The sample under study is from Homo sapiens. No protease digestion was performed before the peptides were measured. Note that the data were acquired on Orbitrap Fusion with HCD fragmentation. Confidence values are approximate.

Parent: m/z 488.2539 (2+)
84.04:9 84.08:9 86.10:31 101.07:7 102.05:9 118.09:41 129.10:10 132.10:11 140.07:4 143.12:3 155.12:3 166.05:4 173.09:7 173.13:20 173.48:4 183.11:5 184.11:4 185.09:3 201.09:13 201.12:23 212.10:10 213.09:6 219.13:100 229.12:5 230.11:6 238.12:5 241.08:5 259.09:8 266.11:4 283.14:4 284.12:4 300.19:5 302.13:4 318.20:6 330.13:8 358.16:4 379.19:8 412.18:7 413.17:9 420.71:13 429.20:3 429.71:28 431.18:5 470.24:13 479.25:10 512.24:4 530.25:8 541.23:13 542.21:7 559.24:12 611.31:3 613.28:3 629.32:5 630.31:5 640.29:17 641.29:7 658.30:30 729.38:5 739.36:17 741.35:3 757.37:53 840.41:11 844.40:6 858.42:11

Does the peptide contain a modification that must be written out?
No, none.

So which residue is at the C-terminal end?
Valine, written V.

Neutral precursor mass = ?
First m/z − 1.00728, then × 2: 974.493 Da.

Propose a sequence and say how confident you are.
#1 QTAEEVVTV: confident

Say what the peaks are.
ion	m/z
y2	219.13
b7	757.37
y1	118.09
b6	658.30
y2-H2O	201.12
b6-H2O	640.29
b7-H2O	739.36
int. AE	201.09
b5-H2O	541.23
b5	559.24
b8-H2O	840.41
b8	858.42
precursor-H2O^2+	479.25
b2-H2O	212.10
imm(E-H2O)	84.04
b4-NH3	413.17
imm(E)	102.05
int. AEE	330.13
int. EE	259.09
b4-H2O	412.18
a1	101.07
int. TA	173.09
b5-NH3	542.21
b2-NH3	213.09
b2	230.11
y3	318.20
y3-H2O	300.19
int. TAEE	431.18
a6	630.31
int. EE-H2O	241.08
int. EV	229.12
a7	729.38
b3-H2O	283.14
b3-NH3	284.12
int. TAE	302.13
int. EEV	358.16
int. AEEV	429.20

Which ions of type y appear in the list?
y1, y2 and y3.

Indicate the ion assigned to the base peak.
The peak at m/z 219.13 comes from y2, that is, the last 2 residues (TV), charge 1+.